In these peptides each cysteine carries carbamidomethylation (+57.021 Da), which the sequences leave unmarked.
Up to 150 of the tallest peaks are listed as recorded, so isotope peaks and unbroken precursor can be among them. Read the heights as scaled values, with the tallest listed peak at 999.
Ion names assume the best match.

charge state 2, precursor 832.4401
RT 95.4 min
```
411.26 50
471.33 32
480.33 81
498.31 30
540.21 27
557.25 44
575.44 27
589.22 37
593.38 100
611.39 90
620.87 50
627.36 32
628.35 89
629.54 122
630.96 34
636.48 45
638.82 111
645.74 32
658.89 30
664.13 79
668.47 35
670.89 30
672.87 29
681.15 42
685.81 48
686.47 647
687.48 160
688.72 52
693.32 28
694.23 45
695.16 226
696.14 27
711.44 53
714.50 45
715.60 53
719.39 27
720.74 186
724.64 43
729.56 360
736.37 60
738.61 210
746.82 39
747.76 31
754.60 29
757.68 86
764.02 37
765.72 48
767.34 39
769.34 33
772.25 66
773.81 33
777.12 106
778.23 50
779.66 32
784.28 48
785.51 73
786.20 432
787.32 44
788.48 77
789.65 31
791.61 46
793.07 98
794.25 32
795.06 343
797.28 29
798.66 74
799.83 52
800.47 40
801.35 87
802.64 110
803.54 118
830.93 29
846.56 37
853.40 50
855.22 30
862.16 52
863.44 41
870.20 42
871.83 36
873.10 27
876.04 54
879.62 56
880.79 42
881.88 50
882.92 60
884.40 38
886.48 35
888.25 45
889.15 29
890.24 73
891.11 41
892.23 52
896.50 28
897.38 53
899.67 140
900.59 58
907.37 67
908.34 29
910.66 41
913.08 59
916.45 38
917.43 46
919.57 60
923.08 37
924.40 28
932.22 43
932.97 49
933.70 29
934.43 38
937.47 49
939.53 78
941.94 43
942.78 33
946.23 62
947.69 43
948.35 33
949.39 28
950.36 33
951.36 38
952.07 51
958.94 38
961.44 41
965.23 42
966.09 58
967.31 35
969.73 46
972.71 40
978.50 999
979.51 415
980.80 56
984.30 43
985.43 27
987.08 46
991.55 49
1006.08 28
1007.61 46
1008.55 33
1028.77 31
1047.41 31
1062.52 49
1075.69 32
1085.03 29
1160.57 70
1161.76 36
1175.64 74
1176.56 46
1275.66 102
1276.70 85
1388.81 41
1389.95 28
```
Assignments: a4 = 480.33, y7 = 686.47, y7 isotope = 687.48, b12^2 = 695.16, b13-H2O^2 = 729.56, b13^2 = 738.61, y8 = 785.51, b14^2 = 795.06, y9 = 899.67, y9 isotope = 900.59, b8 = 978.50, b8 isotope = 979.51, b11 = 1275.66, b11 isotope = 1276.70, b12 = 1388.81, b12 isotope = 1389.95
Candidate: DTYQRTNVPTVLSLG (confidence 99%)
Theoretical neutral mass: 1662.8577 Da
Cleavages seen: 7 of 14
From protein: Glutathione reductase (pgr1, P78965)

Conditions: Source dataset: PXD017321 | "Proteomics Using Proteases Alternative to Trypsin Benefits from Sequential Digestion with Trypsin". The specimen is from Schizosaccharomyces pombe OY26. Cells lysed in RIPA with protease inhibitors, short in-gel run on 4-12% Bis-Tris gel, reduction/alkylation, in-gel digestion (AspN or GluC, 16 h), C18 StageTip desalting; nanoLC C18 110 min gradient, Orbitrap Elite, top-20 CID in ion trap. Recorded for this sample: strain: oy26; material: whole cell lysate; extract: in-gel digest with AspN. The proteins had been digested by Asp-N. These are CID spectra acquired on LTQ Orbitrap Elite. Fragment masses are of low resolution, good to about 0.5 m/z.